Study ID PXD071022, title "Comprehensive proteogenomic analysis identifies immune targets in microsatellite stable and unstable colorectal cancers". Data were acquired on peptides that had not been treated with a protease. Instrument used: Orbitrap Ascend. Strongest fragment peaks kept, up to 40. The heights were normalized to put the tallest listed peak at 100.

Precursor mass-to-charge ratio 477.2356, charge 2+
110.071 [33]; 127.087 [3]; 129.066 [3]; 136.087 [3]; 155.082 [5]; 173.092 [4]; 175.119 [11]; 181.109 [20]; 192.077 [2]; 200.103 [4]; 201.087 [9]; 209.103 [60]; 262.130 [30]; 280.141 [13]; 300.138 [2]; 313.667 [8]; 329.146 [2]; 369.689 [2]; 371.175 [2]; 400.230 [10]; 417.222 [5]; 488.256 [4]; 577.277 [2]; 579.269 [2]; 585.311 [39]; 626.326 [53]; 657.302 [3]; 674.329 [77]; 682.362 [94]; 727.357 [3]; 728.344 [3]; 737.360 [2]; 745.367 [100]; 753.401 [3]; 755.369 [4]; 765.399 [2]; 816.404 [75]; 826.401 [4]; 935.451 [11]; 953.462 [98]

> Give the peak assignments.
175.119  y1
577.277  y5
674.329  y6
745.367  y7
816.404  y8
209.103  b2
280.141  b3
579.269  b6
657.302  y6-NH3
727.357  y7-H2O
728.344  y7-NH3
262.130  b3-H2O
181.109  a2
953.462  parent
173.092  AE-CO internal
201.087  AE internal
300.138  APM internal
371.175  AAPM internal
110.071  H immonium

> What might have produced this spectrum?
HAAPMAAER
Chance of being right: 0.99